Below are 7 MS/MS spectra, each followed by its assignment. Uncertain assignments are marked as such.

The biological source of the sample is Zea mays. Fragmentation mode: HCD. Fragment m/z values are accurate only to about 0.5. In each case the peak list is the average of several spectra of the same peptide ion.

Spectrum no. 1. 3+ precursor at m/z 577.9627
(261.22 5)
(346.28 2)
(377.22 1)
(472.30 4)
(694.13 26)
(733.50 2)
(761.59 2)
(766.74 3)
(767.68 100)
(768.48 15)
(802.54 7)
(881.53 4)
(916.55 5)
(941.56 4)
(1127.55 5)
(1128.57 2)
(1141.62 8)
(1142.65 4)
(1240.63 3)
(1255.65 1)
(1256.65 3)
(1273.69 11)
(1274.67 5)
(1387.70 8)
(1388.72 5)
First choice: VVFLDAERPSPQMDK
Posterior probability: 0.90
Fragment assignments: 261.22 [y4++]; 346.28 [b3]; 694.13 [y12++]; 767.68 [y13++]; 802.54 [y7]; 941.56 [y8-NH3]; 1141.62 [y10-NH3]; 1142.65 [y10-NH3 isotope]; 1256.65 [y11-NH3]; 1273.69 [y11]; 1274.67 [y11 isotope]

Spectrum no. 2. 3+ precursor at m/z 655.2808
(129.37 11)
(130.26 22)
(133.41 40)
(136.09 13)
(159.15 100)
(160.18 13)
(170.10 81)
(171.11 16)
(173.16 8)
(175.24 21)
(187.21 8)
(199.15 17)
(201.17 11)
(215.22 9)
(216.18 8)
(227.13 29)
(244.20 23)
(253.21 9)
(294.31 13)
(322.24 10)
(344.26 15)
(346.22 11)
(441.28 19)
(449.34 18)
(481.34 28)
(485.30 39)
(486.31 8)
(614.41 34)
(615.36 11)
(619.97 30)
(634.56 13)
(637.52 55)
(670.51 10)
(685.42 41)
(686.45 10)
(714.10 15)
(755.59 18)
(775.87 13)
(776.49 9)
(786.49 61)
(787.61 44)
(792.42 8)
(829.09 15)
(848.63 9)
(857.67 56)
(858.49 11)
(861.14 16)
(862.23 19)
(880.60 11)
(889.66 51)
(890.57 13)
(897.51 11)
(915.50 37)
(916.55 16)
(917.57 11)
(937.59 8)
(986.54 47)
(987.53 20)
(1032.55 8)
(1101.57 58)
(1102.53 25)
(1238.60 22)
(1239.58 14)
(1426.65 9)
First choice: WGFM(ox)STHDAETAEYFR
Posterior probability: 0.99
Fragment assignments: 136.09 [imm. Y]; 159.15 [imm. W]; 175.24 [y1]; 187.21 [b3-H2O++]; 244.20 [b2]; 322.24 [y2]; 485.30 [y3]; 486.31 [y3 isotope]; 614.41 [y4]; 615.36 [y4 isotope]; 619.97 [y10++]; 670.51 [y11++]; 685.42 [y5]; 686.45 [y5 isotope]; 714.10 [y12++]; 786.49 [y6]; 861.14 [y14++]; 880.60 [y15-H2O++]; 889.66 [y15++]; 897.51 [y7-H2O]; 915.50 [y7]; 916.55 [y7 isotope]; 986.54 [y8]; 987.53 [y8 isotope]; 1101.57 [y9]; 1102.53 [y9 isotope]; 1238.60 [y10]; 1239.58 [y10 isotope]; 1426.65 [y12]

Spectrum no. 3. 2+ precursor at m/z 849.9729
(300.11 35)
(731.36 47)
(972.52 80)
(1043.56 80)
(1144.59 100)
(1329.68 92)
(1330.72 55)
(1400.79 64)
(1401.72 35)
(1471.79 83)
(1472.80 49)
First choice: VQAAGQTALQEVGSVIK
Posterior probability: 0.90
Fragment assignments: 731.36 [y7]; 972.52 [y9]; 1043.56 [y10]; 1144.59 [y11]; 1329.68 [y13]; 1330.72 [y13 isotope]; 1400.79 [y14]; 1401.72 [y14 isotope]; 1471.79 [y15]; 1472.80 [y15 isotope]

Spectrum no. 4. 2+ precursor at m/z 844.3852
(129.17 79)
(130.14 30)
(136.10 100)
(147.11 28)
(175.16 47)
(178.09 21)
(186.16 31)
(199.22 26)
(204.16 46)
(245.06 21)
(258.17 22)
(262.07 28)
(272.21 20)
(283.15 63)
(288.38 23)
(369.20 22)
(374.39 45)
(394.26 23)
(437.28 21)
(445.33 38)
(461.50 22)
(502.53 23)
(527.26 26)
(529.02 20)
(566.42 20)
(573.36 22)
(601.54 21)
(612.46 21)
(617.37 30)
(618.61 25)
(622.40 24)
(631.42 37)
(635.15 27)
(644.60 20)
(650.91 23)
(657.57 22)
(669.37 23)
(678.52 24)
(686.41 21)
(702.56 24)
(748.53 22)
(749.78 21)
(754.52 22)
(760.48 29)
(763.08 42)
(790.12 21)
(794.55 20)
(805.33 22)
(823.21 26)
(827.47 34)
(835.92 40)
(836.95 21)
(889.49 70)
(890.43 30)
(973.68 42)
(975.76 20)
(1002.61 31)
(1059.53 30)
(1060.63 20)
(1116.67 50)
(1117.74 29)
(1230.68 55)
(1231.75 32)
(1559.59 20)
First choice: YFM(ox)NGGIEEGEAGIGK
Posterior probability: 0.99
Fragment assignments: 129.17 [y1-H2O]; 147.11 [y1]; 186.16 [y2-H2O]; 204.16 [y2]; 283.15 [a2]; 374.39 [y4]; 445.33 [y5]; 631.42 [y7]; 669.37 [b6-NH3]; 686.41 [b6]; 760.48 [y8]; 763.08 [y15++]; 889.49 [y9]; 890.43 [y9 isotope]; 1002.61 [y10]; 1059.53 [y11]; 1060.63 [y11 isotope]; 1116.67 [y12]; 1117.74 [y12 isotope]; 1230.68 [y13]; 1231.75 [y13 isotope]

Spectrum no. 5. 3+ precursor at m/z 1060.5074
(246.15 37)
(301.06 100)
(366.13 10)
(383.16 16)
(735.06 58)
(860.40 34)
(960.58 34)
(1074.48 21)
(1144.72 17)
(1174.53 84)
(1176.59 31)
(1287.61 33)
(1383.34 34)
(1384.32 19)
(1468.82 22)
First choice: WNVC(cam)VIGSHDLYEHPHIN(deam)DLAYMPAVK
Posterior probability: 0.40
Alternatives: WN(deam)VC(cam)VIGSHDLYEHPHINDLAYMPAVK, probability 0.15
Positional isomers that this scan does not fully resolve.
Fragment assignments (first sequence): 246.15 [y2]; 301.06 [b2]; 383.16 [b3-NH3]; 735.06 [y13++]; 960.58 [y25+++]; 1144.72 [b19++]; 1383.34 [b23++]

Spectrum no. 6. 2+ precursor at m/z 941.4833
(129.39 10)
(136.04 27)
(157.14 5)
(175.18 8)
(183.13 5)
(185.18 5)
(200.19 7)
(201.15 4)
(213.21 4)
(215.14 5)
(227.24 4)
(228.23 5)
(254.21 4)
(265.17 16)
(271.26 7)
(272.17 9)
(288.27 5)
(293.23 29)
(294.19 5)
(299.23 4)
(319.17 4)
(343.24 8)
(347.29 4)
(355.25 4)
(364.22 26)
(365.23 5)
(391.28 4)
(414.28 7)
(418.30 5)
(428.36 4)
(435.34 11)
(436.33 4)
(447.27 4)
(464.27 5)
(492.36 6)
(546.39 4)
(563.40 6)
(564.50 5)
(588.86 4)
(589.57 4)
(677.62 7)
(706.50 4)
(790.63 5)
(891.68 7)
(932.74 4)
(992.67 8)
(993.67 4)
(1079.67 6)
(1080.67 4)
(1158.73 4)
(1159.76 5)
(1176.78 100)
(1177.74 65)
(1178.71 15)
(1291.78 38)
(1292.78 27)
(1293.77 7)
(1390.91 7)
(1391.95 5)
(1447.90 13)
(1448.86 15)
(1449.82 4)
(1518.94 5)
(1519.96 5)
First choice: YEAAGVDPSTTLLEFLR
Posterior probability: 0.99
Fragment assignments: 157.14 [y1-H2O]; 175.18 [y1]; 265.17 [a2]; 271.26 [y2-NH3]; 288.27 [y2]; 293.23 [b2]; 364.22 [b3]; 365.23 [b3 isotope]; 435.34 [b4 or y3]; 464.27 [a5]; 492.36 [b5]; 546.39 [y4-H2O]; 563.40 [a6]; 588.86 [y10++]; 677.62 [y5]; 706.50 [b7]; 790.63 [y6]; 891.68 [y7]; 932.74 [precursor-H2O++]; 992.67 [y8]; 993.67 [y8 isotope]; 1079.67 [y9]; 1080.67 [y9 isotope]; 1158.73 [y10-H2O]; 1159.76 [y10-NH3]; 1176.78 [y10]; 1177.74 [y10 isotope]; 1291.78 [y11]; 1292.78 [y11 isotope]; 1390.91 [y12]; 1391.95 [y12 isotope]; 1447.90 [y13]; 1448.86 [y13 isotope]; 1518.94 [y14]; 1519.96 [y14 isotope]

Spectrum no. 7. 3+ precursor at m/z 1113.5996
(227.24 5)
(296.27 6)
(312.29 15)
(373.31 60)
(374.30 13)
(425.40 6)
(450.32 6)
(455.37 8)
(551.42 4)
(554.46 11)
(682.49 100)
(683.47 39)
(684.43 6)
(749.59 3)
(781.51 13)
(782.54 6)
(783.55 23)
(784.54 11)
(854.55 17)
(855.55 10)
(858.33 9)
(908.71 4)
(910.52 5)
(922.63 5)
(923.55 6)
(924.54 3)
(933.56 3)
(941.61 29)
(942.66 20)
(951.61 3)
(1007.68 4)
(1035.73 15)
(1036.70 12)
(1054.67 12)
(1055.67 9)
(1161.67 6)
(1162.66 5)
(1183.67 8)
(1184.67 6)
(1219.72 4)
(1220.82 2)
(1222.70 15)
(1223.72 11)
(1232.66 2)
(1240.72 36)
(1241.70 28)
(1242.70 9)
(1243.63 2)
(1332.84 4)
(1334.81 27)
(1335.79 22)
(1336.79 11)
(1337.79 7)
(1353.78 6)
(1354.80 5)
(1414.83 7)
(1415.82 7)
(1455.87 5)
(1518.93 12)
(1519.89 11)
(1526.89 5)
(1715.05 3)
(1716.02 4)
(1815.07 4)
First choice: VVLLEPDRLPSDPSPVVATIGEISATPPDPTR
Posterior probability: 0.99
Fragment assignments: 312.29 [b3]; 373.31 [y3]; 374.30 [y3 isotope]; 425.40 [b4]; 554.46 [b5]; 682.49 [y6]; 683.47 [y6 isotope]; 783.55 [y7]; 784.54 [y7 isotope]; 854.55 [y8]; 855.55 [y8 isotope]; 858.33 [b16++]; 922.63 [b8]; 923.55 [y9-H2O]; 941.61 [y9]; 942.66 [y9 isotope]; 1035.73 [b9]; 1036.70 [b9 isotope]; 1054.67 [y10]; 1055.67 [y10 isotope]; 1183.67 [y11]; 1184.67 [y11 isotope]; 1219.72 [b11]; 1220.82 [b11 isotope]; 1222.70 [y12-H2O]; 1240.72 [y12]; 1241.70 [y12 isotope]; 1334.81 [b12]; 1353.78 [y13]; 1354.80 [y13 isotope]; 1414.83 [b13-NH3]; 1415.82 [b13-NH3 isotope]; 1518.93 [b14]; 1519.89 [b14 isotope]; 1715.05 [b16]; 1716.02 [b16 isotope]